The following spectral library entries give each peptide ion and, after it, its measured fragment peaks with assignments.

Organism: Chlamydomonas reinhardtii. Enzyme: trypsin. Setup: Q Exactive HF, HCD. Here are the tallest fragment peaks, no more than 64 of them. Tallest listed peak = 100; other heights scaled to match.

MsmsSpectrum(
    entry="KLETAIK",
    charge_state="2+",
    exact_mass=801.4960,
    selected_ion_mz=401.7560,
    msms=[(101.108, 4, "a1+"), (102.055, 11, "imm. E"), (102.092, 3), (104.053, 3), (115.087, 7), (129.102, 100, "y1-H2O+"), (130.086, 50, "y1-NH3+"), (131.081, 3), (143.081, 4), (147.113, 57, "y1+"), (155.118, 6), (157.135, 3), (158.093, 6), (159.076, 4), (173.092, 5, "int TA"), (175.119, 21), (197.165, 17), (200.139, 3), (213.087, 3), (213.123, 3), (214.192, 3, "a2+"), (215.113, 5), (224.176, 3, "b2-H2O+"), (225.159, 5, "b2-NH3+"), (228.135, 4), (232.139, 3), (242.187, 6, "b2+"), (243.132, 7, "int LE"), (260.197, 14, "y2+"), (284.126, 7, "int ETA-H2O"), (286.176, 3, "int TAI"), (302.134, 16, "int ETA"), (319.172, 4), (326.170, 4, "int LET-H2O"), (331.232, 9, "y3+"), (341.218, 4), (344.181, 7, "int LET"), (353.218, 3, "b3-H2O+"), (369.213, 3), (376.194, 24), (387.222, 5), (393.242, 18, "precursor-NH3++"), (397.208, 14), (415.219, 16, "int LETA"), (432.282, 15, "y4+"), (437.239, 3), (447.230, 14), (455.251, 4, "b4-NH3+"), (500.304, 3), (508.274, 5), (515.317, 4, "a5+"), (518.271, 8), (525.301, 7, "b5-H2O+"), (526.288, 9, "b5-NH3+"), (528.307, 3), (532.283, 4), (543.313, 22, "b5+"), (556.304, 7), (561.325, 25, "y5+"), (628.400, 4, "a6+"), (656.398, 7, "b6+"), (674.409, 41, "y6+"), (685.352, 3), (690.353, 3)]
)
Chance of being right: 0.99